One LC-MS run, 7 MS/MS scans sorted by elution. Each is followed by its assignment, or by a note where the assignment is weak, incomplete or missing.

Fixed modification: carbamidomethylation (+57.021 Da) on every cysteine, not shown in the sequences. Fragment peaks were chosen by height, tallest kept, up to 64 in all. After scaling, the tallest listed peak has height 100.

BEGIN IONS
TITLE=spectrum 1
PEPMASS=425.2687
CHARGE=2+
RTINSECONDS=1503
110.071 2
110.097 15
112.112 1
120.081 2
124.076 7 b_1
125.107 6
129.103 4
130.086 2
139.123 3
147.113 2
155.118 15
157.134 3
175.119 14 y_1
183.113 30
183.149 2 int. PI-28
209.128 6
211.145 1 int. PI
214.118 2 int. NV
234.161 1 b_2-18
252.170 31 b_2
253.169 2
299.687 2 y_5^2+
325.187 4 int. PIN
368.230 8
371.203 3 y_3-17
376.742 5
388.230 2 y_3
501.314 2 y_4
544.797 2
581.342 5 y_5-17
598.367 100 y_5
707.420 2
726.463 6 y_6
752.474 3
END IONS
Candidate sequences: {"[Delta:H(2)C(2)]-PKPINVR": "80%"}

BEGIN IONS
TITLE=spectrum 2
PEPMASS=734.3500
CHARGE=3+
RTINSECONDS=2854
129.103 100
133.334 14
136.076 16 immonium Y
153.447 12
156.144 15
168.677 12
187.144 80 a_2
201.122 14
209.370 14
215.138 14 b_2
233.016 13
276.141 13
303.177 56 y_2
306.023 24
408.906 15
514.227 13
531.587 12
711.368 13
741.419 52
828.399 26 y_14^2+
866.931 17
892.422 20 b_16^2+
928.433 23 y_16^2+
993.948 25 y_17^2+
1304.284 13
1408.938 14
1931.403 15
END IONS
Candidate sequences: {"TLMAQ[Deamidated]SIYGGRVDNEFDQR": "45%", "TLMAQSIYGGRVDN[Deamidated]EFDQR": "15%", "TLMAQSIYGGRVDNEFDQR picked at isotope +1": "5%"}

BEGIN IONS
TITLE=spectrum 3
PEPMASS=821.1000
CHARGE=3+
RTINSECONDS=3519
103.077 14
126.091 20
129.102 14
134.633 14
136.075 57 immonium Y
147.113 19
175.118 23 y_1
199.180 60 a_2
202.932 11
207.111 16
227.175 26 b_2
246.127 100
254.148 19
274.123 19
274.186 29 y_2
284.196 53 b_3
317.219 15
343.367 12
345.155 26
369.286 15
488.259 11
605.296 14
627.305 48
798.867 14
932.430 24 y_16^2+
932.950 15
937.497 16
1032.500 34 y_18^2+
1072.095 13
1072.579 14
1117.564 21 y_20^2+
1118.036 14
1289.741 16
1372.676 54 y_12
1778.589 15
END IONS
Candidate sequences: {"LLGISLYAEQPAKGEVWSEDVR picked at isotope +1": "90%"}
Mods: none
Theoretical neutral mass: 2459.2696 Da
From protein: Mitochondrial intermediate peptidase (MIPEP, Q99797)
Protein's organism: Homo sapiens
Order not shown by the fragments: S5-L6, Y7-Q10, P11-D20

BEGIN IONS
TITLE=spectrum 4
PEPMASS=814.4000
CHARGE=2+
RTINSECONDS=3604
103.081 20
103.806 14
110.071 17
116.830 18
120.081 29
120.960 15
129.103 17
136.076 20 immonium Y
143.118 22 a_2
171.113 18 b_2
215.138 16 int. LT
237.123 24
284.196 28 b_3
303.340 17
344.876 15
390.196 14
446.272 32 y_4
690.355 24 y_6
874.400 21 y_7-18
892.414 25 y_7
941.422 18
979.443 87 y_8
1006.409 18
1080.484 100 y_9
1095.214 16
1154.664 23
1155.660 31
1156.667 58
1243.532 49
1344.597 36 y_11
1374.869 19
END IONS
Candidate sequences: {"GLLTYTSW[Oxidation]EDALSR": "85%"}
Mods: oxidation on W8
Theoretical neutral mass: 1626.7890 Da
From protein: NADH-ubiquinone oxidoreductase 75 kDa subunit, mitochondrial (NDUFS1, P28331)
Protein's organism: Homo sapiens
Order not shown by the fragments: G1-L2, T4-Y5, E9-D10, A11-R14

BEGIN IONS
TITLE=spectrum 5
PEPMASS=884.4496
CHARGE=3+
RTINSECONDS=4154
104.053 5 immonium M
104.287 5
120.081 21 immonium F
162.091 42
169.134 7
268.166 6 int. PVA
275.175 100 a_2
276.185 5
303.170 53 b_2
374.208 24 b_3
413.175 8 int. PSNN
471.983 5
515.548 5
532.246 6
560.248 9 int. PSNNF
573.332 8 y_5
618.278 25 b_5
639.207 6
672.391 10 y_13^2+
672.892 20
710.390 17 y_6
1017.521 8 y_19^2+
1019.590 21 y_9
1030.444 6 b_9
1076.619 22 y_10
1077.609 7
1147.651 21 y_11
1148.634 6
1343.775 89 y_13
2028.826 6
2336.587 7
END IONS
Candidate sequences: {"[Delta:H(2)C(2)]-IYAEDPSNNFMPVAGPLVHLSTPR": "40%"}

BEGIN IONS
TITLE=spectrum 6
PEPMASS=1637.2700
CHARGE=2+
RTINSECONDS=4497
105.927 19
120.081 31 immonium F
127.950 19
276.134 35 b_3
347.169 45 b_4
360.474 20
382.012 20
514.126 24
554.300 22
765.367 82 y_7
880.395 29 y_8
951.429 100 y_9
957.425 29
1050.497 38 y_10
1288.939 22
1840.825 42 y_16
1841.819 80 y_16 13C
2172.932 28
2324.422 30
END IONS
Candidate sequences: {"AGFAQPSGLSLASEDPWSCLFVADSESSTVR picked at isotope +2": "55%"}

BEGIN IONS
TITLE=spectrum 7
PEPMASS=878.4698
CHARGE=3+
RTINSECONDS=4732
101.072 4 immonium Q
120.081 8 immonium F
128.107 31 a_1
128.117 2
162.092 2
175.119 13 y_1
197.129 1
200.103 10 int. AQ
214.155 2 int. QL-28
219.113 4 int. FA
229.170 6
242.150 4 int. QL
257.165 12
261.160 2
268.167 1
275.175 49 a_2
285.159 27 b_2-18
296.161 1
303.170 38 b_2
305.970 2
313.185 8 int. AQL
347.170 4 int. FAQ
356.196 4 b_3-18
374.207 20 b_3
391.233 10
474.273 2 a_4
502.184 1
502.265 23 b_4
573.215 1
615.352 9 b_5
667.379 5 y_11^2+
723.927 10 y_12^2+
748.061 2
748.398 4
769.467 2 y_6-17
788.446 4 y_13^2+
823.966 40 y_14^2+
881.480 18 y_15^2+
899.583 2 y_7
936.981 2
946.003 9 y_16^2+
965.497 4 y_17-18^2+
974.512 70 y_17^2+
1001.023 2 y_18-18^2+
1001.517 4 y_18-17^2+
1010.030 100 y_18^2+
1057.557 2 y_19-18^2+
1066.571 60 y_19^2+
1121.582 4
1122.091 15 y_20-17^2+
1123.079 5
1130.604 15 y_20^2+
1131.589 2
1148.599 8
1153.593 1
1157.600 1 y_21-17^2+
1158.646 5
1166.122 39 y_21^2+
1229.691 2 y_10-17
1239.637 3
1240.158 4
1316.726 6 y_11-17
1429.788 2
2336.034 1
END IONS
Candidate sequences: {"[Acetyl]-LFAQLAGEDAEISAFELQTILRR": "80%"}

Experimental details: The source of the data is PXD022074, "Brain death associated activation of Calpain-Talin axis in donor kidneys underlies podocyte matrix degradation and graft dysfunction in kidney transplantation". Sample source (organism): Homo sapiens. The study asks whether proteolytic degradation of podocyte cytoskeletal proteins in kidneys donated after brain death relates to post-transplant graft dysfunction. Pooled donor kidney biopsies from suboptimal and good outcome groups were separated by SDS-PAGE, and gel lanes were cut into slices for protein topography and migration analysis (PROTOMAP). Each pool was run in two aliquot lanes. Experimental condition: run type: fraction series; material: kidney cortex biopsy, pooled; fraction: gel slice 10. Peptides were produced with trypsin as the protease. The data come from Q Exactive HF.